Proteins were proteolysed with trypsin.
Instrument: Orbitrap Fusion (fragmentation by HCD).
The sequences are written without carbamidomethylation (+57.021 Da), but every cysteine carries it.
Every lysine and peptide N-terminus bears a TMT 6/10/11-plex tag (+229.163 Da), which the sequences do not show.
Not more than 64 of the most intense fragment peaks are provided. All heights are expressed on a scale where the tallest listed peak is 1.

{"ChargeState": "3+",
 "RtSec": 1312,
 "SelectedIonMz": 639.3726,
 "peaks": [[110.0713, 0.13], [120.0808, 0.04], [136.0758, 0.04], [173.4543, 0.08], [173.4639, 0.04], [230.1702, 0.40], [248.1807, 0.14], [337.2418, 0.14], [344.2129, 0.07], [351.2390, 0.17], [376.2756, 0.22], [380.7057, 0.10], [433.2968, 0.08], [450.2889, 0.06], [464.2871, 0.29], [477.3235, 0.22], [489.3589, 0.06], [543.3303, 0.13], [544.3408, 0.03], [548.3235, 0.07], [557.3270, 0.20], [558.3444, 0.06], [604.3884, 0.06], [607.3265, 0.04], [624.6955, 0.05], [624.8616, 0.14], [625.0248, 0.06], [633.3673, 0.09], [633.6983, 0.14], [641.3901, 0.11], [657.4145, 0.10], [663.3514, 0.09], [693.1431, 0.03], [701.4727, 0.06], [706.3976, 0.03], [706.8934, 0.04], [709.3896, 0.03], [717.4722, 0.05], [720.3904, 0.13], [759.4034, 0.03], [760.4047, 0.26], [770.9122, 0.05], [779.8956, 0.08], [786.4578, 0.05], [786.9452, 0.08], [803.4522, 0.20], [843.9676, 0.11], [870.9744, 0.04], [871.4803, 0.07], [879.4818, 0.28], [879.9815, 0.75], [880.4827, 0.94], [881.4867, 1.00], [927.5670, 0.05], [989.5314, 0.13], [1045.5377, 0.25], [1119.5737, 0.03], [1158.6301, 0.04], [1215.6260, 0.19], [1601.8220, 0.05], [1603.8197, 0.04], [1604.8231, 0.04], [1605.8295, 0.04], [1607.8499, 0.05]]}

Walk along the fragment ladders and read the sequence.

The precursor m/z of 639.3726 at charge 3+ translates to a neutral mass of 1915.096 Da.

y series from the C-terminal end, starting value H2O + H+ (19.018):
y1 376.2756: +357.2578 = K(+229.16)
y2 477.3235: +101.0479 = T
y4 803.4522: +326.1287 = perhaps Y + Y
y5 989.5314: +186.0792 = W
y7 1215.6260: +226.0946 = a gap that may be E + P (this step gives no order)
Last y ion to whole peptide (MH+): 700.48 = a gap that may be K(+229.16) + N, after taking off the terminal +229.16 (this step gives no order)

b series read N-terminus first; origin at a proton (1.007):
b1 344.2129: +343.2056 = N with the terminal +229.16
b2 701.4727: +357.2598 = K(+229.16)
b4 927.5670: +226.0943 = a gap that may be E + P (this step gives no order)

Together the steps give NK(226.0943 Da)W(326.1287 Da)TK, with each open stretch written as its mass.

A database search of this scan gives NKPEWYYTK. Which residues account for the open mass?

The gap of 226.0943 is PE, calculated 226.095.
The gap of 326.1287 is YY, calculated 326.127.
Whole peptide: calculated 1915.081 Da, measured 1915.096.

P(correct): 0.90
Marked peaks: 376.2756 -> y1, 477.3235 -> y2, 803.4522 -> y4, 989.5314 -> y5, 1215.6260 -> y7, 786.9452 -> y8(2+), 344.2129 -> b1, 701.4727 -> b2, 351.2390 -> b2(2+), 927.5670 -> b4, 464.2871 -> b4(2+), 557.3270 -> b5(2+), 720.3904 -> b7(2+), 770.9122 -> b8(2+), 548.3235 -> b5-H2O(2+), 633.3673 -> p-H2O(3+), 633.6983 -> p-NH3(3+), 136.0758 -> imm. Y, 230.1702 -> whole tag